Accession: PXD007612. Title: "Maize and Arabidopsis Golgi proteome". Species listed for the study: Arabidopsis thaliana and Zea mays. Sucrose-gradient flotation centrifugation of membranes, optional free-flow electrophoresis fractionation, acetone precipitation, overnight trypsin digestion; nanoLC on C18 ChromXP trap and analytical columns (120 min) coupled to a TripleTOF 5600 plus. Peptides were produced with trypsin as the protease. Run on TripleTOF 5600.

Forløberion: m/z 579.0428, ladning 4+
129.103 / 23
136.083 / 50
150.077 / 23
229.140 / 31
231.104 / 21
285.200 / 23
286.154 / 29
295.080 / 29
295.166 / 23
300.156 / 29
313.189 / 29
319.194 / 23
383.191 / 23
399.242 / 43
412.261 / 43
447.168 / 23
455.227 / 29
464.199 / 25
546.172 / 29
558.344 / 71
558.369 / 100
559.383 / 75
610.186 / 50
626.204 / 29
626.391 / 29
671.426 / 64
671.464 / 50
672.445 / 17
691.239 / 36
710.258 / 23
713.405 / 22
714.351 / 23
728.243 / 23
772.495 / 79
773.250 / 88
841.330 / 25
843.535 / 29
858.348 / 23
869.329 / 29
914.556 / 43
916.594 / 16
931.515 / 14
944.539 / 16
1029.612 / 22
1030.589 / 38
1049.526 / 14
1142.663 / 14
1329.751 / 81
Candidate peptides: {"AM(ox)M(ox)DEYLVGEIDAATIPSKVK": 0.90}
Molecular formula: C100H165N23O35S2 | Share of listed intensity explained: 36% | Bond coverage: 9 of 20 | Measured neutral mass: 2312.142 Da
Peak labels:
y1-H2O	129.103
internal GEI	300.156
internal PSK	313.189
internal PSKV	412.261
y5	558.369
b5	610.186
y6	671.426
y7	772.495
b6	773.250
y8	843.535
y9	914.556
y10	1029.612
y11	1142.663